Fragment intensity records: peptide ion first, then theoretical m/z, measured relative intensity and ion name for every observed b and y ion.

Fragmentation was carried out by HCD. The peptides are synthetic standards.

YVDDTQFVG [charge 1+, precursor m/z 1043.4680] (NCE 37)
(175.1077 9) (y2)
(263.1390 100) (b2)
(322.1761 2) (y3)
(378.1660 52) (b3)
(493.1929 34) (b4)
(594.2406 24) (b5)
(722.2991 6) (b6)
(869.3676 2) (b7)

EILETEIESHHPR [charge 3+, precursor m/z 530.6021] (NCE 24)
(175.1190 1) (y1)
(243.1339 27) (b2)
(272.1717 7) (y2)
(273.6484 1) (y4²⁺)
(317.1644 2) (y5²⁺)
(356.2180 2) (b3)
(381.6857 3) (y6²⁺)
(409.2306 4) (y3)
(438.2278 15) (y7²⁺)
(485.2606 1) (b4)
(502.7491 17) (y8²⁺)
(546.2896 1) (y4)
(553.2729 100) (y9²⁺)
(617.7942 88) (y10²⁺)
(633.3216 3) (y5)
(674.3362 98) (y11²⁺)
(715.3509 1) (b6)
(730.8782 2) (y12²⁺)
(762.3641 4) (y6)
(875.4482 3) (y7)
(1004.4908 1) (y8)
(1105.5385 1) (y9)

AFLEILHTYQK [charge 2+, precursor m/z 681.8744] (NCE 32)
(147.1128 20) (y1)
(219.1128 100) (b2)
(275.1714 10) (y2)
(332.1969 35) (b3)
(338.6743 2) (y5²⁺)
(395.2163 2) (y6²⁺)
(438.2347 16) (y3)
(451.7584 9) (y7²⁺)
(461.2395 34) (b4)
(463.2607 1) (b8²⁺)
(516.2797 11) (y8²⁺)
(539.2824 36) (y4)
(572.8217 39) (y9²⁺)
(574.3235 13) (b5)
(646.3559 13) (y10²⁺)
(676.3413 61) (y5)
(687.4076 4) (b6)
(789.4254 56) (y6)
(824.4665 7) (b7)
(902.5094 45) (y7)
(925.5142 6) (b8)
(1031.5520 57) (y8)
(1088.5775 3) (b9)
(1144.6361 39) (y9)
(1216.6361 5) (b10)
(1291.7045 2) (y10)

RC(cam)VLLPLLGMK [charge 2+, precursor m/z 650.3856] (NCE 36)
(147.1128 44) (y1)
(278.1533 23) (y2)
(317.1390 1) (b2)
(321.6914 8) (b5²⁺)
(335.1747 49) (y3)
(370.2178 23) (b6²⁺)
(416.2075 4) (b3)
(426.7598 3) (b7²⁺)
(448.2588 24) (y4)
(483.3019 1) (b8²⁺)
(511.8126 1) (b9²⁺)
(529.2915 20) (b4)
(561.3429 3) (y5)
(642.3755 100) (b5)
(658.3956 20) (y6)
(739.4283 5) (b6)
(771.4797 3) (y7)
(852.5124 76) (b7)
(965.5965 20) (b8)
(1022.6179 50) (b9)
(1153.6584 10) (b10)

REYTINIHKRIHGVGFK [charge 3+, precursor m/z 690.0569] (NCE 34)
(147.1128 100) (y1)
(286.1510 11) (b2)
(294.1812 32) (y2)
(351.2027 63) (y3)
(450.2711 12) (y4)
(507.2926 39) (y5)
(514.2696 15) (b8²⁺)
(550.2620 19) (b4)
(578.3171 12) (b9²⁺)
(589.8489 18) (y10²⁺)
(644.3515 13) (y6)
(656.3677 27) (b10²⁺)
(663.3461 26) (b5)
(757.4355 9) (y7)
(777.3890 70) (b6)
(781.4391 40) (b12²⁺)
(809.9499 44) (b13²⁺)
(859.4841 28) (b14²⁺)
(887.9948 61) (b15²⁺)
(890.4730 32) (b7)
(913.5366 21) (y8)
(961.5290 42) (b16²⁺)
(1027.5320 15) (b8)
(1041.6316 17) (y9)
(1178.6906 22) (y10)

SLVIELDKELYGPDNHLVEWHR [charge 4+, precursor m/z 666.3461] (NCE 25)
(175.1190 3) (y1)
(201.1234 54) (b2)
(300.1918 25) (b3)
(314.1535 2) (y4²⁺)
(326.1752 7) (y7³⁺)
(413.2758 5) (b4)
(434.8828 4) (y10³⁺)
(453.8899 4) (y11³⁺)
(498.2572 3) (y3)
(508.2444 10) (y12³⁺)
(545.7807 4) (y8²⁺)
(627.2997 3) (y4)
(631.6516 3) (y15³⁺)
(651.8206 22) (y10²⁺)
(669.9939 7) (y16³⁺)
(680.3312 39) (y11²⁺)
(707.6886 11) (y17³⁺)
(722.3757 8) (b19³⁺)
(726.3682 4) (y5)
(750.7028 47) (y18³⁺)
(761.8629 42) (y12²⁺)
(788.3975 78) (y19³⁺)
(818.4050 5) (y13²⁺)
(821.4203 100) (y20³⁺)
(839.4523 2) (y6)
(882.9263 7) (y14²⁺)
(898.5244 2) (b8)
(946.9738 2) (y15²⁺)
(1018.5386 2) (b18²⁺)
(1027.5670 15) (b9)
(1140.6511 7) (b10)

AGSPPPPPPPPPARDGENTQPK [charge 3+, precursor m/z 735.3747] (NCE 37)
(129.0659 2) (b2)
(147.1128 8) (y1)
(216.0979 6) (b3)
(244.1656 61) (y2)
(313.1506 9) (b4)
(372.2242 2) (y3)
(410.2034 10) (b5)
(473.2718 2) (y4)
(507.2562 3) (b6)
(587.3148 3) (y5)
(606.8020 4) (y11²⁺)
(655.3284 26) (y12²⁺)
(703.8548 67) (y13²⁺)
(752.3812 100) (y14²⁺)
(773.3788 8) (y7)
(800.9075 80) (y15²⁺)
(849.4339 40) (y16²⁺)
(897.9603 16) (y17²⁺)
(946.4867 2) (y18²⁺)
(1212.5967 4) (y11)
(1309.6495 14) (y12)
(1406.7023 20) (y13)
(1503.7550 21) (y14)
(1600.8077 11) (y15)
(1697.8606 5) (y16)

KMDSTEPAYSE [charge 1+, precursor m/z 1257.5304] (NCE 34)
(148.0604 3) (y1)
(235.0925 10) (y2)
(260.1427 8) (b2)
(375.1697 35) (b3)
(398.1558 17) (y3)
(462.2017 12) (b4)
(563.2494 14) (b5)
(566.2457 86) (y5)
(692.2920 100) (b6)
(695.2883 6) (y6)
(789.3447 8) (b7)
(860.3818 28) (b8)
(1023.4452 27) (b9)
(1110.4772 12) (b10)

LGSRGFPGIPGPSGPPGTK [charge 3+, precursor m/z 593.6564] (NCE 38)
(147.1128 33) (y1)
(171.1128 2) (b2)
(248.1605 5) (y2)
(258.1448 2) (b3)
(305.1819 7) (y3)
(370.7005 64) (y8²⁺)
(386.7086 3) (b8²⁺)
(399.2112 7) (y9²⁺)
(402.2347 18) (y4)
(414.2459 9) (b4)
(447.7376 52) (y10²⁺)
(471.2674 3) (b5)
(499.2875 49) (y5)
(556.3090 42) (y6)
(618.3358 16) (b6)
(643.3409 39) (y7)
(715.3886 2) (b7)
(740.3937 41) (y8)
(772.4100 100) (b8)
(797.4152 69) (y9)
(885.4941 41) (b9)
(894.4680 43) (y10)
(1039.5684 3) (b11)

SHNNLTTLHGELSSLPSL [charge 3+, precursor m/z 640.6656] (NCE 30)
(110.0706 6) (immonium H)
(132.1019 16) (y1)
(219.1339 16) (y2)
(225.0982 31) (b2)
(316.1867 100) (y3)
(339.1411 5) (b3)
(453.1841 4) (b4)
(509.7569 7) (b9²⁺)
(538.2676 7) (b10²⁺)
(566.2681 7) (b5)
(602.7889 23) (b11²⁺)
(659.3309 31) (b12²⁺)
(667.3158 3) (b6)
(702.8469 16) (b13²⁺)
(746.3630 22) (b14²⁺)
(768.3635 3) (b7)
(802.9050 6) (b15²⁺)
(845.4615 2) (y8)
(881.4476 5) (b8)
(1018.5065 3) (b9)

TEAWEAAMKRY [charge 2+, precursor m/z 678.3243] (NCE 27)
(182.0812 34) (y1)
(231.0975 71) (b2)
(302.1347 64) (b3)
(338.1823 10) (y2)
(434.7209 7) (y7²⁺)
(466.2773 9) (y3)
(488.2140 13) (b4)
(527.7606 45) (y8²⁺)
(563.2791 100) (y9²⁺)
(587.7873 19) (b10²⁺)
(597.3177 33) (y4)
(617.2566 11) (b5)
(627.8004 15) (y10²⁺)
(668.3549 44) (y5)
(739.3920 87) (y6)
(868.4346 98) (y7)
(1054.5139 58) (y8)
(1125.5510 58) (y9)

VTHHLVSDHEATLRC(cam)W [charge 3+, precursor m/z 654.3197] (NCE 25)
(201.1234 11) (b2)
(205.0972 8) (y1)
(338.1823 40) (b3)
(365.1278 9) (y2)
(368.1840 1) (y5²⁺)
(445.2299 5) (b8²⁺)
(475.2412 16) (b4)
(513.7594 49) (b9²⁺)
(521.2289 9) (y3)
(536.7533 43) (y8²⁺)
(578.2807 95) (b10²⁺)
(594.2667 9) (y9²⁺)
(613.7993 40) (b11²⁺)
(634.3130 18) (y4)
(637.7828 26) (y10²⁺)
(664.3231 13) (b12²⁺)
(687.3170 28) (y11²⁺)
(735.3607 39) (y5)
(743.8590 54) (y12²⁺)
(774.4257 2) (b7)
(798.9157 3) (b14²⁺)
(806.3978 72) (y6)
(812.3884 100) (y13²⁺)
(878.9310 3) (b15²⁺)
(880.9179 27) (y14²⁺)
(889.4526 22) (b8)
(931.4418 7) (y15²⁺)
(935.4404 36) (y7)
(1026.5116 3) (b9)
(1072.4993 4) (y8)
(1274.5582 2) (y10)
(1373.6267 2) (y11)